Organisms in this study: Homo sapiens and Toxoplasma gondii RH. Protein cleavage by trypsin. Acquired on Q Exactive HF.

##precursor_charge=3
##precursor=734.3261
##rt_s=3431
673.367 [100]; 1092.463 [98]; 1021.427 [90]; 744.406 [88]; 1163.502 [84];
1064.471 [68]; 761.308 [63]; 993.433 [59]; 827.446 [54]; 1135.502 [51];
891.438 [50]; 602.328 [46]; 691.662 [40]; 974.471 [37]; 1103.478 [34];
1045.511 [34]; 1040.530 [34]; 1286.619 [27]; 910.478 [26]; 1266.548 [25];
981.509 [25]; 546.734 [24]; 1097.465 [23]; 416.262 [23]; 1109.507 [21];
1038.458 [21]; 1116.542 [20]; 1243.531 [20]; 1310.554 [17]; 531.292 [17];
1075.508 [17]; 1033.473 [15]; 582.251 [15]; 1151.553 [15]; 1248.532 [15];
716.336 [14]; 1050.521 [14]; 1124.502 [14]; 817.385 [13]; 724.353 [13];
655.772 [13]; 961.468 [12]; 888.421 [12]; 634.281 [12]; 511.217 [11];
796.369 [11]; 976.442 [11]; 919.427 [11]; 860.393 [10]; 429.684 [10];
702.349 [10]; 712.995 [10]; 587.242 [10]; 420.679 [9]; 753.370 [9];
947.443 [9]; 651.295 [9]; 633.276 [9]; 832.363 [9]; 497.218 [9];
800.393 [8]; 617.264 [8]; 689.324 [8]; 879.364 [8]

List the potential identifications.
#1 ADRDESSPYAAM(ox)M(ox)AAADVAAR (99%)

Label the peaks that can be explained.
[(673.367, "y7"), (1092.463, "b10"), (1021.427, "b9"), (744.406, "y8"), (1163.502, "b11"), (1064.471, "a10"), (761.308, "b7"), (993.433, "a9"), (827.446, "y9-CH4SO"), (1135.502, "a11"), (891.438, "y9"), (602.328, "y6"), (974.471, "y10-CH4SO"), (1045.511, "y11-CH4SO"), (546.734, "b10^2"), (416.262, "y4"), (1109.507, "y11"), (531.292, "y5"), (582.251, "b11^2"), (655.772, "b12^2"), (511.217, "b9^2"), (429.684, "b8^2"), (712.995, "parent-CH4SO^3"), (587.242, "b5"), (420.679, "b8-H2O^2")]

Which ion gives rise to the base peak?
m/z 673.367 is identified as y7, representing the last 7 residues (AADVAAR), charge 1+.

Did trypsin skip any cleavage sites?
1, C-terminal to R3.

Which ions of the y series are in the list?
y4, y5, y6, y7, y8, y9 and y11.

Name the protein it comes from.
40s ribosomal protein S14, putative (BN1205_049265, A0A125YXW4, Toxoplasma gondii), residues 69 to 89.